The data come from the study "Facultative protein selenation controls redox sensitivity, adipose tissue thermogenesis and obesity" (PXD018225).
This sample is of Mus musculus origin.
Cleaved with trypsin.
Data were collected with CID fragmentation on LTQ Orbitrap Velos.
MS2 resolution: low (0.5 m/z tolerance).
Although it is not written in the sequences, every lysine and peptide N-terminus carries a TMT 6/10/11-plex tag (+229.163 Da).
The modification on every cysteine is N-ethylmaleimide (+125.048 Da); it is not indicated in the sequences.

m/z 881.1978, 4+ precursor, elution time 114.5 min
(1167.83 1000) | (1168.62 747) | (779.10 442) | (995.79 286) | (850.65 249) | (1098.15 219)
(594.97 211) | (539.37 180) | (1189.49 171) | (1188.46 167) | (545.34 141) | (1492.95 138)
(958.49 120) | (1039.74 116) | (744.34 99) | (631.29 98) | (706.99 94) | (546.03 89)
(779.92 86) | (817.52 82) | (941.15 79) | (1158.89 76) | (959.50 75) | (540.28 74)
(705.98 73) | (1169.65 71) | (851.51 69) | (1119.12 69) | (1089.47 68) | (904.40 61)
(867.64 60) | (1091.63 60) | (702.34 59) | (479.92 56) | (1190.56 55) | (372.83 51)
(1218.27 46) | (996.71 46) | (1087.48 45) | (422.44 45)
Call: SGDAAIVDMVPGKPMCVESFSDYPPLGR
P(correct): 90%
Modifications: only the fixed ones
Chemical formula: C150[13C]8H247N35[15N]2O47S3
Calculated mass: 3520.7446 Da
Mass error: +5.0 ppm
Intensity explained: 54%
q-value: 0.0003
Organism: Mus musculus
Ion assignments: 539.37 (y5), 702.34 (y6), 817.52 (y7), 904.40 (y8), 1167.83 (y18²⁺), 779.10 (y18³⁺), 631.29 (b5), 744.34 (b6), 372.83 (b6²⁺), 958.49 (b8), 479.92 (b8²⁺), 1089.47 (b9), 545.34 (b9²⁺), 1188.46 (b10), 594.97 (b10²⁺), 850.65 (b13²⁺), 540.28 (y5+i), 959.50 (b8+i)